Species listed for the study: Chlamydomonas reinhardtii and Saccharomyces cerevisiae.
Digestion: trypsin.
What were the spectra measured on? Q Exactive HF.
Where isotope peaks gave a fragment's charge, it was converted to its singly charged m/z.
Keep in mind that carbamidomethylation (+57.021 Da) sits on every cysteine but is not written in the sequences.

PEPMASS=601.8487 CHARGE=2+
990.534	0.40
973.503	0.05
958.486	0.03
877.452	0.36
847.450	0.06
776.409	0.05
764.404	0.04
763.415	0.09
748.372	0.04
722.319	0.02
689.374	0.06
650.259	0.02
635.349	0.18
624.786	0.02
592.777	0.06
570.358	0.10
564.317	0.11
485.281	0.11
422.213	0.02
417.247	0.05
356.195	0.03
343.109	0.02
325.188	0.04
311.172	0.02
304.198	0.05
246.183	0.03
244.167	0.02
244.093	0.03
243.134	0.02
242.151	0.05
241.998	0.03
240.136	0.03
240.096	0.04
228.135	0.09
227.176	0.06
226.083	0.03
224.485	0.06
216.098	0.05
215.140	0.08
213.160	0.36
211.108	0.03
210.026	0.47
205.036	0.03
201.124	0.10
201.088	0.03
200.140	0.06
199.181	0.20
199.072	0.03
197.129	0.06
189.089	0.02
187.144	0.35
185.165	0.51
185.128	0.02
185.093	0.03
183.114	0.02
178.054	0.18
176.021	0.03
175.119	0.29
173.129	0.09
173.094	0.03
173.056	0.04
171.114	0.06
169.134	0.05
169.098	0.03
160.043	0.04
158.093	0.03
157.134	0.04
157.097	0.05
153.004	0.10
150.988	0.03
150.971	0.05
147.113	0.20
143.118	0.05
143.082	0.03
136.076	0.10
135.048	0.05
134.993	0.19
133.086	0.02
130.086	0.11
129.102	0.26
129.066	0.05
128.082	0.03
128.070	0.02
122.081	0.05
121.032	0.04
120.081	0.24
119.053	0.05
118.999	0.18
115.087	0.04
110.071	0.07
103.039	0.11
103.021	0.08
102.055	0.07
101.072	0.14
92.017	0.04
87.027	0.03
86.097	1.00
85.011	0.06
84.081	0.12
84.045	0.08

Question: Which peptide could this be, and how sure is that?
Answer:
1. VILNQAFIER	confident

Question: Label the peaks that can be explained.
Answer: immonium L/I (86.097), a2 (185.165), y8 (990.534), b2 (213.160), y7 (877.452), y1 (175.119), immonium F (120.081), y5 (635.349), immonium Q (101.072), y4 (564.317), y6 (763.415), immonium E-18 (84.045), immonium E (102.055), y8-17 (973.503), y3 (417.247), y1-17 (158.093), LNQ internal (356.195)

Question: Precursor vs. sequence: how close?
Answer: Referenced to the computed m/z of 601.8482, the error is +0.8 ppm.

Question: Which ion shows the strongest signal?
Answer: At m/z 86.097 the ion is immonium L/I, which denotes the immonium ion of leucine or isoleucine.

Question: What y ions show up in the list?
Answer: y1, y3, y4, y5, y6, y7 and y8.

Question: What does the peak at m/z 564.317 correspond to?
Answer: That's y4 at m/z 564.317, in other words the last 4 residues (FIER), charge 1+.